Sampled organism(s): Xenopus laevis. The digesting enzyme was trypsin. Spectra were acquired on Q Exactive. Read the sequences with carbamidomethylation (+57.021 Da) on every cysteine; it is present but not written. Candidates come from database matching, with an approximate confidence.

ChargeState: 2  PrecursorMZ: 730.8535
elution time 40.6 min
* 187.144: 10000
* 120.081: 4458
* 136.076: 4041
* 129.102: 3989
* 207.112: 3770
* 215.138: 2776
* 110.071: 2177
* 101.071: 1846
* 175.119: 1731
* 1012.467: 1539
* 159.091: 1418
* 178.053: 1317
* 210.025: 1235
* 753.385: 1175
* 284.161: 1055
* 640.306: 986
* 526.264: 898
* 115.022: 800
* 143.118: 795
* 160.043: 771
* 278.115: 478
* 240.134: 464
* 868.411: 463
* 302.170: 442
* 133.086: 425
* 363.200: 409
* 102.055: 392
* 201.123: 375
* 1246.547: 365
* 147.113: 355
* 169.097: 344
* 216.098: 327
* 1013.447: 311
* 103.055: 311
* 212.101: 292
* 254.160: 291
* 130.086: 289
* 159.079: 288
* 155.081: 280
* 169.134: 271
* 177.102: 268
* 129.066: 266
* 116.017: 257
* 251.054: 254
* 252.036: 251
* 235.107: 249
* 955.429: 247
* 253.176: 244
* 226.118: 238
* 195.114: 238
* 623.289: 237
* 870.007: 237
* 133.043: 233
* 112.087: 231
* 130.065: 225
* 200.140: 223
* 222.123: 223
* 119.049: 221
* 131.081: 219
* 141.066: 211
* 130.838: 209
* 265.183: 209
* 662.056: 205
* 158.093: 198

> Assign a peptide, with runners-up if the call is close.
TLSFGSDLNYSTR
Estimated confidence: near certain

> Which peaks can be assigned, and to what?
  187.144 a2
  120.081 imm(F)
  136.076 imm(Y)
  207.112 int SF-28
  215.138 b2
  175.119 y1
  1012.467 y9
  753.385 y6
  284.161 b3-18
  640.306 y5
  526.264 y4
  278.115 int NY
  868.411 y7
  302.170 b3
  363.200 y3
  201.123 int LS
  1246.547 y11
  235.107 int SF
  955.429 y8
  623.289 y5-17
  112.087 imm(R-17)
  158.093 y1-17

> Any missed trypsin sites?
None were missed.

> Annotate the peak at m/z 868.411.
The peak at m/z 868.411 is assigned to y7, which represents the last 7 residues (DLNYSTR), charge 1+.

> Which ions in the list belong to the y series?
y1, y3, y4, y5, y6, y7, y8, y9 and y11.

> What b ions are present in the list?
b2 and b3.